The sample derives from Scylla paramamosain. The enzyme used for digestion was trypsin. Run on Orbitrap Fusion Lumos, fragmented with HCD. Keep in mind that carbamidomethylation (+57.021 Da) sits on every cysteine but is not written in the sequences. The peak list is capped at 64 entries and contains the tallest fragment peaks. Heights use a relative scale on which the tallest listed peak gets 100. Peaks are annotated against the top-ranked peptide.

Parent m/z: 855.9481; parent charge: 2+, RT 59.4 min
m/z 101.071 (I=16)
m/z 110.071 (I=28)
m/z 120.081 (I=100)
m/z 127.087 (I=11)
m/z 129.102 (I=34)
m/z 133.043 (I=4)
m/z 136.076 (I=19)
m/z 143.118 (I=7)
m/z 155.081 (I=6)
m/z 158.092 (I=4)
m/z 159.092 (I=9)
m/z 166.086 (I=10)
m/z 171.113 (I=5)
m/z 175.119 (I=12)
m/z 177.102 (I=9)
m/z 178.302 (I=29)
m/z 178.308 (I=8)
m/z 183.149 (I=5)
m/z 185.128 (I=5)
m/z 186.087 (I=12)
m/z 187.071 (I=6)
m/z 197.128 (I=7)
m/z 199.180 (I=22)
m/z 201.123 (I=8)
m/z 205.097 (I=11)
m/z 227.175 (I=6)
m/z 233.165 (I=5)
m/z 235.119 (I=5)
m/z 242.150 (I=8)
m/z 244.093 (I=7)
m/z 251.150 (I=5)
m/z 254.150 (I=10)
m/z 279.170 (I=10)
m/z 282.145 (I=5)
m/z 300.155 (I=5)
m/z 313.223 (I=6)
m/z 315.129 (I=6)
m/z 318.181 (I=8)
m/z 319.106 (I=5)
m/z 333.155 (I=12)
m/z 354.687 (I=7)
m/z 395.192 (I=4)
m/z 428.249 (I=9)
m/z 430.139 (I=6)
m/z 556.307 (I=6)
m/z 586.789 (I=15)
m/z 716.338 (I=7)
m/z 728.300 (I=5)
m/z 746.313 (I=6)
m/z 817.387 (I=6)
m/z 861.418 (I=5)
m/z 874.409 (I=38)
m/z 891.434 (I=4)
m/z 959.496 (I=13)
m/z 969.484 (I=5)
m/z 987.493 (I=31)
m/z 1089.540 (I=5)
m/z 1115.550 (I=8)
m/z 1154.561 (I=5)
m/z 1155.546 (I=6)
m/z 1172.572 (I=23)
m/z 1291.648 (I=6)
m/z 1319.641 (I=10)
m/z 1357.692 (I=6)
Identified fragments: 120.081 is imm(F) | 874.409 is b8 | 987.493 is b9 | 1172.572 is b11 | 199.180 is internal-LI-CO | 101.071 is imm(Q) | 586.789 is b11++ | 959.496 is a9 | 186.087 is internal-QG | 333.155 is internal-QGF | 205.097 is internal-GF | 279.170 is y2 | 166.086 is y1 | 1319.641 is b12 | 177.102 is internal-GF-CO | 428.249 is b4 | 242.150 is internal-LQ | 318.181 is internal-GFL | 1115.550 is b10 | 244.093 is internal-DQ | 143.118 is internal-GL-CO | 716.338 is b6 | 1155.546 is b11-NH3 | 817.387 is b7 | 187.071 is internal-AD | 227.175 is internal-LI | 1291.648 is a12 | 556.307 is b5 | 313.223 is b3 | 315.129 is internal-ADQ | 171.113 is internal-GL | 319.106 is internal-CTG | 1154.561 is b11-H2O | 969.484 is b9-H2O | 300.155 is internal-LAD | 185.128 is internal-LA | 158.092 is internal-QG-CO | 133.043 is imm(C(cam))
Putative peptide: KLADQCTGLQGFLIF, probability 0.99
PTMs: only the fixed ones
Chemical formula: C78H123N19O22S
Theoretical neutral mass: 1709.8811 Da
Share of listed intensity explained: 65%
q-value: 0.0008
Observed mass: 1709.882 Da